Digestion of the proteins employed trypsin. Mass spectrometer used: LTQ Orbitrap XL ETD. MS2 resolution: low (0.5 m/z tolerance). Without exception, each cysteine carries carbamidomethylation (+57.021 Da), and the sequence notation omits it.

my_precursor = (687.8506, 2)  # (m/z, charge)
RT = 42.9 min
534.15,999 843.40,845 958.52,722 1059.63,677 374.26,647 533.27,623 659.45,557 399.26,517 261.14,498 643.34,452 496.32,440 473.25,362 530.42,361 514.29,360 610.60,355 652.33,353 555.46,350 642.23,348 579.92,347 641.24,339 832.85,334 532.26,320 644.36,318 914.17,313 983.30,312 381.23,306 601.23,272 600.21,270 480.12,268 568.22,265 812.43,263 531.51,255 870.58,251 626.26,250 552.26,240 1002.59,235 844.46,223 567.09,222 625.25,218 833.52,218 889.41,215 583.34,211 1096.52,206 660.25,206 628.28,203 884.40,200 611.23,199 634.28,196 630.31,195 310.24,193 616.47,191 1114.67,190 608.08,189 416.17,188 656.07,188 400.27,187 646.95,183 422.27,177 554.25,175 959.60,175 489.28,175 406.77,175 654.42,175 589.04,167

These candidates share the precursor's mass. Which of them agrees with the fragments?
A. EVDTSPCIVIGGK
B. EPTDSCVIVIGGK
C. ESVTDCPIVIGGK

Candidate C. In terms of matched b and y ions, the counts are 7 for A, 5 for B and 12 for C.

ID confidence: very high
Labelled peaks: {"y8": 843.40, "y9": 958.52, "y10": 1059.63, "y4": 374.26, "b4-H2O": 399.26, "y3": 261.14, "y5": 473.25, "y10^2": 530.42, "b5-H2O": 514.29, "y11^2": 579.92, "b5": 532.26, "y8+i": 844.46, "b10-H2O": 1096.52, "b8-H2O": 884.40, "b10": 1114.67, "b4-H2O+i": 400.27, "y8^2": 422.27, "y9+i": 959.60}